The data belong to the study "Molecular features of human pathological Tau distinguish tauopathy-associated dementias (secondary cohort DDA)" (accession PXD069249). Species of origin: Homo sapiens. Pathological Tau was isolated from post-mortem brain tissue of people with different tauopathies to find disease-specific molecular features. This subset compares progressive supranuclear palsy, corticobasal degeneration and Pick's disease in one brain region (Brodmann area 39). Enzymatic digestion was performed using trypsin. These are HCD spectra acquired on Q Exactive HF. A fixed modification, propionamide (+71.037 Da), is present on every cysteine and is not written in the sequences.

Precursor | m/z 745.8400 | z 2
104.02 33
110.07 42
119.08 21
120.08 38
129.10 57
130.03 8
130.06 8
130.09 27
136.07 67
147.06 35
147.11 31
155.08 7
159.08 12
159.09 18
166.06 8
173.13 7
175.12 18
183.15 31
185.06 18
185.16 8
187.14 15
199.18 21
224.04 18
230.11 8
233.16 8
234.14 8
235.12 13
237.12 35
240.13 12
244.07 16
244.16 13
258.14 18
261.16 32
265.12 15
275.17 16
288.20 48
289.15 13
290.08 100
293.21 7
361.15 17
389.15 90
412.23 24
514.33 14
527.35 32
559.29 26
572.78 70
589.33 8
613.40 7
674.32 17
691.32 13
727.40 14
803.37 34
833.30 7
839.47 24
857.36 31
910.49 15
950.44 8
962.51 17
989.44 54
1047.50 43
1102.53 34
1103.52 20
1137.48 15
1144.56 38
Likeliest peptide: CDVLWEDFHQK
Match probability: 99%
Could also be: none
Modified residues: only the fixed ones; Chemical formula: C67H95N17O20S; Backbone bonds with an ion: 9 of 10; Protein match: Amphiphysin (AMPH, P49418); Location: 102-112; Protein's organism: Homo sapiens; Neutral mass: 1489.665 Da
Annotated peaks:
290.08: b2+
389.15: b3+
129.10: y1-H2O+
989.44: y7+
110.07: immonium H
120.08: immonium F
147.06: a1+
1102.53: y8+
803.37: y6+
147.11: y1+
130.09: y1-NH3+
559.29: y4+
412.23: y3+
159.09: immonium W
258.14: y2-NH3+
361.15: a3+
674.32: y5+
275.17: y2+